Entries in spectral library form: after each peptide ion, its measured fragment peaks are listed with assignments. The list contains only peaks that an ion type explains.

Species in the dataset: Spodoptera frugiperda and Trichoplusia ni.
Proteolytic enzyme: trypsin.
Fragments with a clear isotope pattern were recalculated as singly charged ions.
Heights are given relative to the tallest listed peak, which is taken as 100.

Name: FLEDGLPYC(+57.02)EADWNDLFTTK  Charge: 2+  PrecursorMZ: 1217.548
120.081	100	imm. F
129.102	22	y_1-18
130.086	13	y_1-17
133.043	6	imm. C(cam)
136.075	16	imm. Y
143.118	7	internal GL-28
147.113	25	y_1
159.091	5	imm. W
171.112	5	internal GL
183.149	8	internal LP-28
201.122	6	internal DL-28
211.144	7	internal LP
215.139	6	internal LE-28
227.066	8	internal ED-18
229.118	5	internal DL
230.149	5	y_2-18
233.128	37	internal PY-28
233.164	71	a_2
243.133	21	internal LE
245.075	6	internal ED
248.160	21	y_2
261.122	25	internal PY
261.159	55	b_2
284.087	10	internal EDG-18
286.139	50	internal DGL
302.096	24	internal EDG
349.207	39	y_3
358.160	15	internal LED
361.117	12	internal C(+57.02)EA
390.201	15	b_3
415.182	18	internal LEDG
421.153	31	internal PYC(+57.02)
476.142	11	internal C(+57.02)EAD
478.260	7	y_4-18
496.276	30	y_4
505.230	11	b_4
531.180	6	internal DWND
534.256	20	a_5
544.240	13	b_5-18
550.194	22	internal PYC(+57.02)E
562.249	20	b_5
609.360	25	y_5
621.232	21	internal PYC(+57.02)EA
657.320	4	b_6-18
724.388	17	y_6
736.259	43	internal PYC(+57.02)EAD
838.433	27	y_7
1024.508	45	y_8
1139.534	27	y_9
1210.571	26	y_10
1339.607	15	y_11
1499.644	27	y_12
1662.711	10	y_13
1742.746	6	y_14-17
1759.761	97	y_14
Confidence: very strong, 99%

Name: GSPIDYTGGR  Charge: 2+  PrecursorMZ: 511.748
112.087	3	imm. R-17
117.066	6	a_2
136.075	16	imm. Y
145.061	5	b_2
158.092	8	y_1-17
175.119	28	y_1
224.103	12	b_3-18
242.113	4	b_3
272.135	7	y_3-17
289.162	13	y_3
326.171	17	internal PID
373.182	6	y_4-17
390.208	16	y_4
553.273	47	y_5
650.290	3	y_6-18
651.276	4	y_6-17
668.299	100	y_6
781.383	38	y_7
878.437	25	y_8
1022.484	4	p
Confidence: very strong, 99%